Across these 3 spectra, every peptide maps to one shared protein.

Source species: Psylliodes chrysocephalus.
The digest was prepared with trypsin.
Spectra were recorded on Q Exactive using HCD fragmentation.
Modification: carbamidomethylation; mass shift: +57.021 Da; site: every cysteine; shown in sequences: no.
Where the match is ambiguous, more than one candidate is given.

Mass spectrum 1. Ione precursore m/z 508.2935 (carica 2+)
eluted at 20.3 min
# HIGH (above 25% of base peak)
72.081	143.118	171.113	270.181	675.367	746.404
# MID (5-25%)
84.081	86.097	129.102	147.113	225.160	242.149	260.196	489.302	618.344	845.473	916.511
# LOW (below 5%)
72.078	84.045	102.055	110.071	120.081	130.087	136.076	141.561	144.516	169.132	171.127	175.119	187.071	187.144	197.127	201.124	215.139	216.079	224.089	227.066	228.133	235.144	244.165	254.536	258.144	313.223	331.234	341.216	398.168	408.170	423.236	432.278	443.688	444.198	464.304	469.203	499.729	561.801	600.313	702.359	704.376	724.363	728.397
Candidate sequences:
1. VAVAGEGTALK (99%)
Peak labels: V immonium = 72.08, E-H2O immonium = 84.05, K-NH3 immonium = 84.08, L/I immonium = 86.10, E immonium = 102.06, y1-H2O = 129.10, y1-NH3 = 130.09, a2 = 143.12, y1 = 147.11, b2 = 171.11, internal-GE = 187.07, internal-VAG = 228.13, internal-AVA = 242.15, y2 = 260.20, b3 = 270.18, y3-H2O = 313.22, y3 = 331.23, b4 = 341.22, y9 2+ = 423.24, y4 = 432.28, y5 = 489.30, y6 = 618.34, y7 = 675.37, y8-H2O = 728.40, y8 = 746.40, y9 = 845.47, y10 = 916.51

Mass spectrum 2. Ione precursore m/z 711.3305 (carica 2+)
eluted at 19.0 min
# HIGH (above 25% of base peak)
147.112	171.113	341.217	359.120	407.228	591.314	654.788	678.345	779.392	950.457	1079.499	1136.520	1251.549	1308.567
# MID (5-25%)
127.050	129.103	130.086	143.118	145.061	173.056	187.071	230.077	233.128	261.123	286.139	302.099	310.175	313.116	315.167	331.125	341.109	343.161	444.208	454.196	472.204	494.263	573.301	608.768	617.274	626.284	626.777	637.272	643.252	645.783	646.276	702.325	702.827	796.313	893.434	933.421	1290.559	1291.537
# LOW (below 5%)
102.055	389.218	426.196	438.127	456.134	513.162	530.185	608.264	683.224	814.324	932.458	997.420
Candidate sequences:
1. IGN[+0.9840]GEGNTSPSPYK (99%)
Peak labels: E immonium = 102.06, y1-H2O = 129.10, y1-NH3 = 130.09, a2 = 143.12, internal-GN[+0.9840]-CO = 145.06, y1 = 147.11, b2 = 171.11, internal-GN[+0.9840] = 173.06, internal-GE = 187.07, internal-GN[+0.9840]G = 230.08, internal-PY-CO = 233.13, internal-PY = 261.12, b3 = 286.14, internal-N[+0.9840]GE = 302.10, y2 = 310.18, a4 = 315.17, b4 = 343.16, internal-GN[+0.9840]GE = 359.12, y3-H2O = 389.22, y3 = 407.23, a5 = 444.21, b5-H2O = 454.20, b5 = 472.20, y4 = 494.26, y5-H2O = 573.30, y5 = 591.31, y12-H2O 2+ = 617.27, y13-H2O 2+ = 645.78, y13-NH3 2+ = 646.28, y13 2+ = 654.79, y6 = 678.35, prec-H2O 2+ = 702.33, prec-H2O 2+ iso1 = 702.83, y7 = 779.39, b9-NH3 = 814.32, y8 = 893.43, y9 = 950.46, b11-H2O = 997.42, y10 = 1079.50, y11 = 1136.52, y12 = 1251.55, y13-H2O = 1290.56, y13-NH3 = 1291.54, y13 = 1308.57

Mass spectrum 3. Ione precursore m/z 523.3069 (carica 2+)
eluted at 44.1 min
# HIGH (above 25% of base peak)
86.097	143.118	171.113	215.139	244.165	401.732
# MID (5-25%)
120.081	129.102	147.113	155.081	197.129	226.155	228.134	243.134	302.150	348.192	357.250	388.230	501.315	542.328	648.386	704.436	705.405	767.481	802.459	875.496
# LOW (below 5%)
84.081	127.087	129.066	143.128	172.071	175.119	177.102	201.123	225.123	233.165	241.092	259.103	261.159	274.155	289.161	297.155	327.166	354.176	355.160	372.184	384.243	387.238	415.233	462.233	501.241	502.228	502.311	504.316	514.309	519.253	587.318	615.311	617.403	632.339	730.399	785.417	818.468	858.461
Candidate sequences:
1. GLGNSLFIPK (99%)
Peak labels: K-NH3 immonium = 84.08, L/I immonium = 86.10, F immonium = 120.08, y1-H2O = 129.10, a2 = 143.12, y1 = 147.11, b2 = 171.11, internal-GN = 172.07, internal-SL = 201.12, y2-H2O = 226.16, b3 = 228.13, internal-LF-CO = 233.17, internal-GNS-H2O = 241.09, y2 = 244.17, internal-GNS = 259.10, internal-LF = 261.16, internal-SLF = 348.19, y3 = 357.25, internal-NSLF = 462.23, y4 = 504.32, y5 = 617.40, y6 = 704.44, b8-NH3 = 785.42, y7 = 818.47, y8-NH3 = 858.46, y8 = 875.50

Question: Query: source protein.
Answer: Cytochrome b-c1 complex subunit 2, mitochondrial (PSYICH_LOCUS1411, A0A9P0G6Y1).

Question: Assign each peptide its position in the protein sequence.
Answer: GLGNSLFIPK (180-189), IGNGEGNTSPSPYK (234-247), VAVAGEGTALK (262-272).

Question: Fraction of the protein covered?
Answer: 35 of 442 residues (8%).